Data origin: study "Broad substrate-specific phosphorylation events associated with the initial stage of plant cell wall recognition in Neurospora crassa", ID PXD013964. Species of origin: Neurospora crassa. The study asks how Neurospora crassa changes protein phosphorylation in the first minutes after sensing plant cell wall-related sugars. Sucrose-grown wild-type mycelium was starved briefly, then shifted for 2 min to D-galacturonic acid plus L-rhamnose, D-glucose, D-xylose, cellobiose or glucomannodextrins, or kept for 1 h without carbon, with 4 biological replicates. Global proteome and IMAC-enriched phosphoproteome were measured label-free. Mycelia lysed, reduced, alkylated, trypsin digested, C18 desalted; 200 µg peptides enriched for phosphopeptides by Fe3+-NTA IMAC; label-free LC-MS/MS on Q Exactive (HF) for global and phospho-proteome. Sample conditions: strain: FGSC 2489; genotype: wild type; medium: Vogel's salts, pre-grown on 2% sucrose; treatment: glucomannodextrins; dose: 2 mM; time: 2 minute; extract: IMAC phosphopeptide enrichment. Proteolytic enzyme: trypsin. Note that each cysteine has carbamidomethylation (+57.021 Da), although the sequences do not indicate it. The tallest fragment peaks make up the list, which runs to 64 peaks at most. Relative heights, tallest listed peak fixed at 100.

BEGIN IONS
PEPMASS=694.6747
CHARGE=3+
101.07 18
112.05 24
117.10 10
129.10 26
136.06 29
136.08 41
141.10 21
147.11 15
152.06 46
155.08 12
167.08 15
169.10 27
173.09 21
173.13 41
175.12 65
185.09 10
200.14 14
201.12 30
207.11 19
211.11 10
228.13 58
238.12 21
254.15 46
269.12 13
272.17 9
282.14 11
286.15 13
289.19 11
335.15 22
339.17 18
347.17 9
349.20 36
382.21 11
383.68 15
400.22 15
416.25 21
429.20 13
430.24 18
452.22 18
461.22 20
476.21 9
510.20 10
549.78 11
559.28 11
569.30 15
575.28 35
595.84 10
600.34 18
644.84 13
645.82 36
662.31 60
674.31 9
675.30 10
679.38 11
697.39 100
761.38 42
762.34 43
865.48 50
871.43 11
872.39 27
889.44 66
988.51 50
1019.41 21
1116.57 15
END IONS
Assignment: ERPS[Phospho]PPAGM[Oxidation]VVPAPPSPATK
Confidence in the match: 90%
Alternative assignments: none in contention
Modifications: phosphorylation on S4 and oxidation on M9
Formula: C88H145N24O30PS
Precursor error: +0.3 ppm
Share of listed intensity explained: 24%
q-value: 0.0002
Neutral mass: 2081.002 Da
Residues whose order the peaks leave open: E1-R2, P3-M9, P12-A13, P15-S16, P17-T19
Fragment matches: [(147.11, "y1"), (416.25, "y4"), (600.34, "y6"), (697.39, "y7"), (349.20, "y7(2+)"), (865.48, "y9"), (286.15, "b2"), (1019.41, "b9"), (510.20, "b9(2+)"), (129.10, "y1-H2O"), (679.38, "y7-H2O"), (269.12, "b2-NH3"), (452.22, "b4-H3PO4"), (461.22, "b9-H3PO4(2+)"), (282.14, "internal-PPS")]